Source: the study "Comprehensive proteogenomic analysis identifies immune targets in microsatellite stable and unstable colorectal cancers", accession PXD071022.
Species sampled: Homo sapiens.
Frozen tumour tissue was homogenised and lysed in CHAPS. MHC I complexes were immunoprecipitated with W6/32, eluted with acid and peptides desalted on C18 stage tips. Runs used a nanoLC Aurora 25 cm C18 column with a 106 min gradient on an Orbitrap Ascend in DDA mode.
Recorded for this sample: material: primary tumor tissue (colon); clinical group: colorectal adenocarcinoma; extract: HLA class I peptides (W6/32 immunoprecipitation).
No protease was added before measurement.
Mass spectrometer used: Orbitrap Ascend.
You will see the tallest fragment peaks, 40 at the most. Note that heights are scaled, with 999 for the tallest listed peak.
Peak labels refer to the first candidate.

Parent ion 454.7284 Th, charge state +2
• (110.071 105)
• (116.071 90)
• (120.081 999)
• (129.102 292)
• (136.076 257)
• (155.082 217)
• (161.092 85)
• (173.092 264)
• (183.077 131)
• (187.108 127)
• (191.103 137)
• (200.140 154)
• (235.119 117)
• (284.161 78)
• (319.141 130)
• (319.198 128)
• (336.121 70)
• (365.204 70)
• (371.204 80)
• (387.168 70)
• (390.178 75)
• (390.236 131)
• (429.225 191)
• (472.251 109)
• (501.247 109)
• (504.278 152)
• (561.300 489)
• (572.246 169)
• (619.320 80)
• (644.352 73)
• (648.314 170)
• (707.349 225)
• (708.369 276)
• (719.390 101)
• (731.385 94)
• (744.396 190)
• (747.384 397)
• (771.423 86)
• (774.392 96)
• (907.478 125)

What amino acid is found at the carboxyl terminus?
A, alanine.

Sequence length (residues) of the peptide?
9 amino acid residues.

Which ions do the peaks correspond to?
y2 at 191.103, y3 at 319.198, y4 at 390.236, y5 at 504.278, y6 at 561.300, y7 at 708.369, y4-NH3++ at 187.108, b2-H2O at 183.077, b4-H2O at 387.168, b6-H2O at 572.246, a2 at 173.092, int. AK at 200.140, int. FGN at 319.141, int. GNAK at 371.204, int. AFGN at 390.178, imm(F) at 120.081

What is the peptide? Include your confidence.
#1 EAFGNAKTA: firm

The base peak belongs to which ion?
The peak at m/z 120.081 belongs to imm(F), i.e. the immonium ion of phenylalanine.

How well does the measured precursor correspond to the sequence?
Theory gives m/z 454.7272; the error is then +2.5 ppm.

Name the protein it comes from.
Unconventional myosin-IXa (MYO9A, B2RTY4), residues 280 to 288; number of other genes with the same peptide: 1.